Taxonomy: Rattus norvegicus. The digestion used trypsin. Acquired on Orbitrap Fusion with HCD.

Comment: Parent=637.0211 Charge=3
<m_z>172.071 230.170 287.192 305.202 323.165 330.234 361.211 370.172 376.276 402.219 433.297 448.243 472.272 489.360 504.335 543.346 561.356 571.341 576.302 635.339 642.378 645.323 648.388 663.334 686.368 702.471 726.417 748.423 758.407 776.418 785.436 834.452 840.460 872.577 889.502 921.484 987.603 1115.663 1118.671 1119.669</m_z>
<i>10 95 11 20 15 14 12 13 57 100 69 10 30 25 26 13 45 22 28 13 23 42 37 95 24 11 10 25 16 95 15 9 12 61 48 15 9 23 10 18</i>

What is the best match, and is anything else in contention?
1) (tmt)-MSQSIIVSGESGAGK(tmt) - 0.99

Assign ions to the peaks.
cleaved tag	230.17
b1	361.21
y1	376.28
y2	433.30
b2	448.24
y3	504.34
y4-H2O	543.35
y4	561.36
b3	576.30
a4	635.34
b4-H2O	645.32
y5	648.39
b4	663.33
a5	748.42
b5-H2O	758.41
b5	776.42
y7	834.45
b6	889.50
y8	921.48

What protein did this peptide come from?
Unconventional myosin-VI (Myo6, A0A8I6ACM8), residues 143 to 157 (other genes whose proteins hold it: 1).

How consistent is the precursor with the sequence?
The theoretical value, m/z 637.0203, yields a relative error of +1.2 ppm.

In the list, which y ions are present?
y1, y2, y3, y4, y5, y7 and y8.

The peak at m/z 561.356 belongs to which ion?
m/z 561.356 is assigned as y4, that is, the last 4 residues (GAGK), charge 1+.